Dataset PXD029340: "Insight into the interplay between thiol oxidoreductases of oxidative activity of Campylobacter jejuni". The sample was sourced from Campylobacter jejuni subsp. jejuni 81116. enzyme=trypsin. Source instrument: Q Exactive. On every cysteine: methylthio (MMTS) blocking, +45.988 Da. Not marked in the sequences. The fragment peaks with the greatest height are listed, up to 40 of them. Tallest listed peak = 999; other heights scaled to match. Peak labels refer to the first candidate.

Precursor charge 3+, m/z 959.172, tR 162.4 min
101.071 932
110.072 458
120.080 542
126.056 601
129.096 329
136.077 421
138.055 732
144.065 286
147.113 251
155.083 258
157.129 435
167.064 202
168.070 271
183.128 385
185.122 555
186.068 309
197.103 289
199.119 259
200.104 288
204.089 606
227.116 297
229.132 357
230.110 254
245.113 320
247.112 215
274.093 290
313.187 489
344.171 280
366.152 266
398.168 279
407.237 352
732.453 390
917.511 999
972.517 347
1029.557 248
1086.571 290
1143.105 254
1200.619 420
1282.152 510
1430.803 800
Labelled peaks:
| m/z | ion |
|---|---|
| 147.113 | y1 |
| 917.511 | y8 |
| 1430.803 | y13 |
| 972.517 | y18^2+ |
| 1086.571 | y20^2+ |
| 1143.105 | y21^2+ |
| 1200.619 | y22^2+ |
| 1282.152 | y23^2+ |
| 313.187 | b3 |
| 398.168 | int PGNE |
| 101.071 | immonium Q |
| 110.072 | immonium H |
| 120.080 | immonium F |
| 136.077 | immonium Y |
Top hit: LAQYDLDITAFGHPLGFVPGNEIFIK (probable)
Modifications: none; Elemental formula: C137H203N31O37; Calculated monoisotopic mass: 2874.4956 Da; Cleavages seen: 8 of 25; Protein: Aminodeoxyfutalosine nucleosidase (pfs, Q0PC20); Location: 96-121; Precursor neutral mass: 2874.494 Da; Residues the ladder does not order: L1-Q3, D7-I8, T9-H13, P14-V18, P19-I25